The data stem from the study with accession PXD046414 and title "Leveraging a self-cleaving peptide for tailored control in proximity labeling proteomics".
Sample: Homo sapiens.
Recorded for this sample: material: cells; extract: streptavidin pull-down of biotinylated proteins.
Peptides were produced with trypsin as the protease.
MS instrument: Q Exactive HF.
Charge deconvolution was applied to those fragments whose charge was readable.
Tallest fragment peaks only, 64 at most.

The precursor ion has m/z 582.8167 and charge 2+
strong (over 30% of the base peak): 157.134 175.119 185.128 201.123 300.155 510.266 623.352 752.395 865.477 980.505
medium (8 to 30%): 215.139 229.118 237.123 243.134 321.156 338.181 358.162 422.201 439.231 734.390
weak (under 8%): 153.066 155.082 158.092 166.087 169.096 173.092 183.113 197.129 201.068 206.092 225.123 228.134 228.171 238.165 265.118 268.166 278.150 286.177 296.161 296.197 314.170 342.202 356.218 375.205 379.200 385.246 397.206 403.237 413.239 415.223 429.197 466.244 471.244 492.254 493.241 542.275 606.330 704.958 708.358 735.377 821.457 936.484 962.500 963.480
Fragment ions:
175.119	y1 +R
338.181	y2 +Y
439.231	y3 +T
510.266	y4 +A
623.352	y5 +I
752.395	y6 +E
865.477	y7 +I
980.505	y8 +D
185.128	b2 +AL
300.155	b3 +D
413.239	b4 +I
158.092	y1-NH3
321.156	y2-NH3
422.201	y3-NH3
492.254	y4-H2O
493.241	y4-NH3
606.330	y5-NH3
734.390	y6-H2O
962.500	y8-H2O
963.480	y8-NH3
157.134	a2
385.246	a4
155.082	internal AT-H2O
173.092	internal AT
201.123	internal LD-CO
215.139	internal IE-CO
225.123	internal IE-H2O
229.118	internal LD
237.123	internal TY-CO
243.134	internal IE
265.118	internal TY
268.166	internal IAT-H2O
286.177	internal IAT
296.161	internal EIA-H2O
314.170	internal EIA
342.202	internal LDI
356.218	internal IEI
358.162	internal DIE
471.244	internal LDIE
Likeliest peptide: ALDIEIATYR
ID confidence: weak, 50%
Competing matches: ALDLEIATYR (weak, 50%)
The sequence fits with Ile and with Leu.
Measured neutral mass: 1163.619 Da